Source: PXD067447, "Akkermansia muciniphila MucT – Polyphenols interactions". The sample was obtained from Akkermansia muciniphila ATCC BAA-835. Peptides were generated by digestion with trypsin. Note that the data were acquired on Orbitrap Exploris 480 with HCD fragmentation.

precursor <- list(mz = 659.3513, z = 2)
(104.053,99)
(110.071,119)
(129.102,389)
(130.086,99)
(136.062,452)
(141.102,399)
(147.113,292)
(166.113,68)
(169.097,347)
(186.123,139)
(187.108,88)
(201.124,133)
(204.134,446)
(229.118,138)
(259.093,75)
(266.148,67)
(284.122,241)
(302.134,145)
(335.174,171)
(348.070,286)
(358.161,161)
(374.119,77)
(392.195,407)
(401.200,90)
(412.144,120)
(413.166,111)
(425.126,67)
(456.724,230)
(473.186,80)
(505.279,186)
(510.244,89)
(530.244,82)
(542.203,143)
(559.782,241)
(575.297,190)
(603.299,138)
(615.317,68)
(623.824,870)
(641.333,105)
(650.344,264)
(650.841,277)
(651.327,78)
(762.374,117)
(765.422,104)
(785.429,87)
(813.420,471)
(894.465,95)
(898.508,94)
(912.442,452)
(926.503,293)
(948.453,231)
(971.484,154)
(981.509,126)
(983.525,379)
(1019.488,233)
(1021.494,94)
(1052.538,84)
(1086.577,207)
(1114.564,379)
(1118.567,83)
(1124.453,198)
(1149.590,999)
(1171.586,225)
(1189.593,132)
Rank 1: AAGNRLTEIGMGK
ID confidence: 0.98
Competing matches: n/a
Modifications: none
Chemical formula: C54H96N18O18S
Calculated monoisotopic mass: 1316.6871 Da
Error: +0.7 ppm
Source protein: AsmA-like C-terminal domain-containing protein (Amuc_1323, B2UKM4)
Location: 438-450
Species: Akkermansia muciniphila
Precursor neutral mass: 1316.688 Da
Order not fixed by the main ion series: A1-E8
Interpreted peaks: 147.113 (y1); 204.134 (y2); 335.174 (y3); 392.195 (y4); 505.279 (y5); 813.420 (b8); 926.503 (b9); 983.525 (b10); 1114.564 (b11); 1171.586 (b12); 129.102 (y1-H2O); 130.086 (y1-NH3); 186.123 (y2-H2O); 187.108 (y2-NH3); 615.317 (y12-NH3(2+)); 785.429 (a8); 898.508 (a9); 1086.577 (a11); 650.344 (precursor-H2O(2+)); 650.841 (precursor-NH3(2+)); 401.200 (int(TEIG)); 104.053 (imm. M)